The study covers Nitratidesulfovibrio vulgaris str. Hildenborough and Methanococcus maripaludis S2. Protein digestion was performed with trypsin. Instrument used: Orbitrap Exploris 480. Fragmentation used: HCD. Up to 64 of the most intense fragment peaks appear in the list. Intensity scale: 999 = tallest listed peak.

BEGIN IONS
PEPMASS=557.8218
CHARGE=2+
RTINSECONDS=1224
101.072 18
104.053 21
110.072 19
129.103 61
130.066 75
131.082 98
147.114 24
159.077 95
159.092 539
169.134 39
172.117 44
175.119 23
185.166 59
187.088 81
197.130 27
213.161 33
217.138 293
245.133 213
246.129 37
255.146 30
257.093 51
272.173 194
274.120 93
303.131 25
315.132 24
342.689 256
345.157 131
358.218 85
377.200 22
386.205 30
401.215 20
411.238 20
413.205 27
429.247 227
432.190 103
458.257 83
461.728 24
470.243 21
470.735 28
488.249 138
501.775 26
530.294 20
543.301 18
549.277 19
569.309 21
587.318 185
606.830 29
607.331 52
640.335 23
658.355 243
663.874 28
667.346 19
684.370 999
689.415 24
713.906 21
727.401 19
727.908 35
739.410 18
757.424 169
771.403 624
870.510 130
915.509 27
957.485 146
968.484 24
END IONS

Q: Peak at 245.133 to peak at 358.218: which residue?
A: That is a gap of 113.085, so it matches leucine or isoleucine (L/I) (residue mass 113.084).

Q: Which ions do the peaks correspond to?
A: y_1 = 147.114, y_5 = 429.247, y_6 = 530.294, y_7 = 587.318, y_8 = 658.355, y_9 = 757.424, y_10 = 870.510, b_2 = 245.133, b_3 = 358.218, y_1-18 = 129.103, y_7-18 = 569.309, y_9-18 = 739.410, a_2 = 217.138, Imm-M = 104.053

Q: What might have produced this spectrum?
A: MIIVAGTPGAGK
Chance of being right: 0.99
Other possibilities: nothing close
Likely interfering peptide: SAWSPVSEPR, charge 2, m/z 558.28; its peaks: b_2 = 159.077, y_1 = 175.119, y_2 = 272.173, b_3 = 345.157, y_3 = 401.215, b_4 = 432.190, y_4 = 488.249, y_6 = 684.370, y_7 = 771.403, y_8 = 957.485